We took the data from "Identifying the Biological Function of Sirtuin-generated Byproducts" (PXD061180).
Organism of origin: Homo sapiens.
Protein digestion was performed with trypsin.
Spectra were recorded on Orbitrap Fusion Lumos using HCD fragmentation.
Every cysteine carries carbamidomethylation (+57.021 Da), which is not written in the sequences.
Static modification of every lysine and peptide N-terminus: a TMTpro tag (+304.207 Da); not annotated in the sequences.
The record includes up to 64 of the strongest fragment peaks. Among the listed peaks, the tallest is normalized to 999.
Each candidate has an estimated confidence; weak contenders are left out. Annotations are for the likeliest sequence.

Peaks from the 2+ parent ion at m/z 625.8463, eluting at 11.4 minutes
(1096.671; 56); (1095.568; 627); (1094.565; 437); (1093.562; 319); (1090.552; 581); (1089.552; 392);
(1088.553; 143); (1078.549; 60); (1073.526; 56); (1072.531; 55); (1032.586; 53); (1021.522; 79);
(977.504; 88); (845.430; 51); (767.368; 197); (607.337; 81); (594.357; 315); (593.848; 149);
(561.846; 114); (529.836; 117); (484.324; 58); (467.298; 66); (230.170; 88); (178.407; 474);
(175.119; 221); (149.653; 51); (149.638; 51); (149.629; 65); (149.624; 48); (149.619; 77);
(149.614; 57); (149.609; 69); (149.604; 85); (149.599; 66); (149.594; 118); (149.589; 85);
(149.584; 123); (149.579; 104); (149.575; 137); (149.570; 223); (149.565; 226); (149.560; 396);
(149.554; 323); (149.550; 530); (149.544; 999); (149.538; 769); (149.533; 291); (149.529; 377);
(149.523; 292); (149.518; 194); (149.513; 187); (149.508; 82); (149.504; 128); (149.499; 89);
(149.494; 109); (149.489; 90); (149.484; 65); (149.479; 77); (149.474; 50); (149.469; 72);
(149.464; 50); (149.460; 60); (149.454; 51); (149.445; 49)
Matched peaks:
175.119	y1
484.324	y4
845.430	y7
607.337	b3
767.368	b4
977.504	b6
467.298	y4-NH3
Sequence: TNSCPIVR
Reliability: 90%
Modifications: only the fixed ones | Formula: C46[13C]7H92N14[15N]2O16S | Calculated mass: 1249.6773 Da | Mass error: +0.6 ppm | Explained intensity: 6% | Bond coverage: 5 of 7 | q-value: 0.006 | Protein match: F-box only protein 11 (FBXO11, Q86XK2) | Residues: 578-585 | Taxon: Homo sapiens | Residues whose order the peaks leave open: N2-S3, P5-I6